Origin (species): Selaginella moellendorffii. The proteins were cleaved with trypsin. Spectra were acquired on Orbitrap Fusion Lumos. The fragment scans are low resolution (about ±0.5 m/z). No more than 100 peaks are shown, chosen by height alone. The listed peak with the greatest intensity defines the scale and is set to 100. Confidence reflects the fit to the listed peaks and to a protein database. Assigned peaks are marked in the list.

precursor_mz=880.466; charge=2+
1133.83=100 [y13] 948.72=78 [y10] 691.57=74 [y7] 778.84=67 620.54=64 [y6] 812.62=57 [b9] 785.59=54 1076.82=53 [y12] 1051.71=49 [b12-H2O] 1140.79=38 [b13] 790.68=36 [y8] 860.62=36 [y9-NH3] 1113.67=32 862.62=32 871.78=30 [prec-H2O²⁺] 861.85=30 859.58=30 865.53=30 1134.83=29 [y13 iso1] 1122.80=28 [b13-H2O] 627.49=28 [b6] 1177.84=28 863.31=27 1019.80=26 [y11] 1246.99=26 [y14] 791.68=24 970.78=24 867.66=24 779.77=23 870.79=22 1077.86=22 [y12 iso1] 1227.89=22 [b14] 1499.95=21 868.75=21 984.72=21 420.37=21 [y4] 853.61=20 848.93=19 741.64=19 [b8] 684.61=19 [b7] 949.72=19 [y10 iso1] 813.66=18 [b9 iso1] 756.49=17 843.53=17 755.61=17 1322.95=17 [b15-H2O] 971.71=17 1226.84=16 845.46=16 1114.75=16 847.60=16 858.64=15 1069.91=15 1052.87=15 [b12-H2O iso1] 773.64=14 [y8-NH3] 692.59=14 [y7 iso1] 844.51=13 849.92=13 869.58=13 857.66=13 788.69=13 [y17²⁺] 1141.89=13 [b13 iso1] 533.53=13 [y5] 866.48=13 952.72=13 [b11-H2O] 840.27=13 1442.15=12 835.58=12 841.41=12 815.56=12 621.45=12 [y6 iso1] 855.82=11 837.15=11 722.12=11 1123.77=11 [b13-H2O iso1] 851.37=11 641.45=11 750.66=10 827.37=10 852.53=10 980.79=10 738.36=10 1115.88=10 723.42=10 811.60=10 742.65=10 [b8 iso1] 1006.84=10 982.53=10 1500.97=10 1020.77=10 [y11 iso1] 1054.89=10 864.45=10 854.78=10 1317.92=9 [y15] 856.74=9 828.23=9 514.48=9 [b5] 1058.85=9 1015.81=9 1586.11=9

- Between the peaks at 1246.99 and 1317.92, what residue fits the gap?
  gap=70.93; residue=alanine (A); residue mass=71.04

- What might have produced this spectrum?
  AIEEALGGAASVASLTGSR - 0.99

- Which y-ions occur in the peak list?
  y4, y5, y6, y7, y8, y10, y11, y12, y13, y14, y15 and y17.

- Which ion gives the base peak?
  Identity of m/z 1133.83: y13 - the last 13 residues (GGAASVASLTGSR), charge 1+.

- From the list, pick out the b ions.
  b5, b6, b7, b8, b9, b13 and b14.